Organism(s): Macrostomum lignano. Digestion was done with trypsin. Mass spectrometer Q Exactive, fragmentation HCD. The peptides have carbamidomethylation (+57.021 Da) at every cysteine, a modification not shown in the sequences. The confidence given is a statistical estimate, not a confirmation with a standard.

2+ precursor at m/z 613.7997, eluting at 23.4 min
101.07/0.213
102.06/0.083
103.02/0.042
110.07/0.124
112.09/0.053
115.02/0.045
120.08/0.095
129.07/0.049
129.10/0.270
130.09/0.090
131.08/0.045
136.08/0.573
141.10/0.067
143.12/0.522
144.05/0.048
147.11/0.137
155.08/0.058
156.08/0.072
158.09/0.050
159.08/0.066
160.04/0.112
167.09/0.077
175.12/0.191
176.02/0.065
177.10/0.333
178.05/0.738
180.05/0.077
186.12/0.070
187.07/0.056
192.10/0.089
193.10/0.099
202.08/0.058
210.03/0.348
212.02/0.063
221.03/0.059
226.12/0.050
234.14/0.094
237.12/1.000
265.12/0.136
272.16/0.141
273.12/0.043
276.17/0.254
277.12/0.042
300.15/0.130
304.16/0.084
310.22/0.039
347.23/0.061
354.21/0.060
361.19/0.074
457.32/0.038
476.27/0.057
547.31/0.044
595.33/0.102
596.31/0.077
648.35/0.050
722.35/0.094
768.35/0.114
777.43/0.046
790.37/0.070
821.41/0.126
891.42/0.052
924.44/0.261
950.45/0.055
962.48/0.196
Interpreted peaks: 147.11 = y1, 234.14 = y2, 347.23 = y3, 476.27 = y4, 547.31 = y5, 648.35 = y6, 962.48 = y9, 265.12 = b2, 129.10 = y1-H2O, 130.09 = y1-NH3, 237.12 = a2, 101.07 = imm Q, 102.06 = imm E, 136.08 = imm Y
Ranked matches:
#1 TYGEQTAELSK | 0.99
Modified residues: none
Formula: C52H83N13O21
Calculated monoisotopic mass: 1225.5826 Da
Cleavages seen: 7 of 10
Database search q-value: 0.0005